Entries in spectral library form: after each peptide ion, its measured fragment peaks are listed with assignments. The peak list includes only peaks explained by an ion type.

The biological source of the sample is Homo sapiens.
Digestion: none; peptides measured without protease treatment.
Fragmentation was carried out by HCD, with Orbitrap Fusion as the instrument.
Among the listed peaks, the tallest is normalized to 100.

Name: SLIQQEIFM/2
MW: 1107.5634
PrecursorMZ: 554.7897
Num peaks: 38
84.044 12 immonium E-18
86.096 57 immonium L/I
101.071 6 immonium Q
102.055 7 immonium E
104.053 21 immonium M
120.081 100 immonium F
150.058 58 y1
173.128 18 a2
201.123 14 b2
215.139 2 int. EI-28
240.098 10 int. QE-18
242.150 9 int. IQ
243.134 4 int. EI
257.125 5 int. QQ
258.109 6 int. QE
261.160 3 int. IF
297.127 59 y2
314.208 6 b3
353.182 2 int. QEI-18
368.157 5 int. QQE-18
370.209 4 int. IQQ
371.193 4 int. QEI
386.168 5 int. QQE
410.211 3 y3
442.266 5 b4
499.252 5 int. IQQE
539.252 3 y4
570.325 7 b5
667.312 4 y5
681.356 7 b6-18
699.367 23 b6
784.454 3 a7
794.440 9 b7-18
795.431 5 b7-17
812.451 42 b7
941.507 6 b8-18
942.495 4 b8-17
959.519 26 b8
Confidence: 0.99

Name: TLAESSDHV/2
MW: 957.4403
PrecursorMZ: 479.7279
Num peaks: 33
84.044 3 immonium E-18
86.096 19 immonium L/I
102.055 2 immonium E
110.071 20 immonium H
157.133 8 int. LA-28
173.092 4 int. AE-28
185.128 4 int. LA
187.144 100 a2
197.128 1 b2-18
201.087 5 int. AE
215.139 39 b2
225.098 2 int. DH-28
237.135 2 y2-18
253.093 4 int. DH
255.145 15 y2
286.176 6 b3
322.115 1 int. SDH-18
340.125 2 int. SDH
352.161 1 y3-18
370.172 3 y3
372.662 2 y7^2+
415.219 3 b4
427.157 3 int. SSDH
429.204 2 y8^2+
457.204 4 y4
470.722 3 precursor-18^2+
526.225 2 y5-18
544.236 15 y5
655.268 4 y6-18
673.278 15 y6
726.305 5 y7-18
744.315 88 y7
857.398 2 y8
Confidence: 0.99

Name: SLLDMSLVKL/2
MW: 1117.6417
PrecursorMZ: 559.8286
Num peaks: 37
84.081 30 immonium K-17
86.096 81 immonium L/I
104.053 5 immonium M
132.102 14 y1
173.128 100 a2
199.181 3 int. LL-28
201.123 47 b2
219.080 5 int. MS
227.175 2 int. LL
228.171 6 int. VK
229.118 6 int. LD
243.170 3 y2-17
247.075 5 int. DM
260.197 32 y2
314.153 4 int. MSL-18
314.208 8 b3
316.096 12 int. DMS-18
332.164 3 int. MSL
334.107 6 int. DMS
359.265 6 y3
411.224 4 b4-18
429.234 4 b4
447.191 7 int. LDMS
459.770 8 y8^2+
472.348 2 y4
494.280 13 b9^2+
542.264 3 b5-18
550.824 4 precursor-18^2+
690.421 12 y6
742.379 2 b7-18
760.394 3 b7
787.438 4 y7-18
805.449 32 y7
841.448 7 b8-18
859.459 18 b8
918.532 60 y8
987.547 6 b9
Confidence: 0.99

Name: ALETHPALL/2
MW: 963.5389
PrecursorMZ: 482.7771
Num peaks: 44
84.044 1 immonium E-18
86.096 100 immonium L/I
102.055 3 immonium E
110.071 26 immonium H
132.102 32 y1
141.102 5 int. PA-28
157.133 75 a2
169.097 13 int. PA
185.128 39 b2
211.119 2 int. TH-28
235.119 4 int. HP
239.114 5 int. TH
245.186 10 y2
282.181 7 int. PAL
306.156 3 int. HPA
314.171 3 b3
344.182 3 int. LET
350.146 11 int. ETH-18
360.688 2 b7^2+
368.157 13 int. ETH
407.205 1 int. THPA
413.276 18 y4
415.219 2 b4
417.230 9 b8^2+
447.258 4 y8^2+
465.210 2 int. ETHP
473.771 9 precursor-18^2+
524.284 5 a5
534.268 3 b5-18
550.335 4 y5
552.278 10 b5
621.335 3 a6
631.321 4 b6-18
649.330 12 b6
651.382 13 y6
692.372 2 a7
702.356 1 b7-18
720.367 13 b7
762.413 10 y7-18
780.424 58 y7
805.456 4 a8
815.438 2 b8-18
833.450 31 b8
893.508 3 y8
Confidence: 0.99